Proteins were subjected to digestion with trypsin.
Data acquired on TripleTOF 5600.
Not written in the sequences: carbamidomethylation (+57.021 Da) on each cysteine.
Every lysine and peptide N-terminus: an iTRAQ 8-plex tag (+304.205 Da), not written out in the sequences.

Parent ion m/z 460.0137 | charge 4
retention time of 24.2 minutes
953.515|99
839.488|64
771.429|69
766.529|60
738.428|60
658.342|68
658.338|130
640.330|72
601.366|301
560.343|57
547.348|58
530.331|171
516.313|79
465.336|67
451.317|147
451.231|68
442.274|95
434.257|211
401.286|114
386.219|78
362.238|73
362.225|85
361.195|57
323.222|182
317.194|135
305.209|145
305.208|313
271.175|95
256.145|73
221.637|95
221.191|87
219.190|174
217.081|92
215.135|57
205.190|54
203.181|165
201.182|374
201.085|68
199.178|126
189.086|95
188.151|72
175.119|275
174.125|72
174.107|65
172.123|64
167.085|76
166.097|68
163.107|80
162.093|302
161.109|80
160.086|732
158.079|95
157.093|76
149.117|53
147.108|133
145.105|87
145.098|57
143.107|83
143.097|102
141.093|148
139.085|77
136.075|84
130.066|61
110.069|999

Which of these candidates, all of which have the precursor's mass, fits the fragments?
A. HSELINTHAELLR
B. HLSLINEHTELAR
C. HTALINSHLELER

Best fit: A

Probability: 90%
Ions assigned: 110.069 immonium H; 175.119 y1; 221.637 b1^2+; 256.145 b2-18^2+; 271.175 y2-17; 386.219 b4^2+; 401.286 y3; 442.274 b1; 451.231 HAEL internal; 530.331 y4; 601.366 y5; 640.330 b3-18; 658.342 b3; 738.428 y6; 771.429 b4; 953.515 y8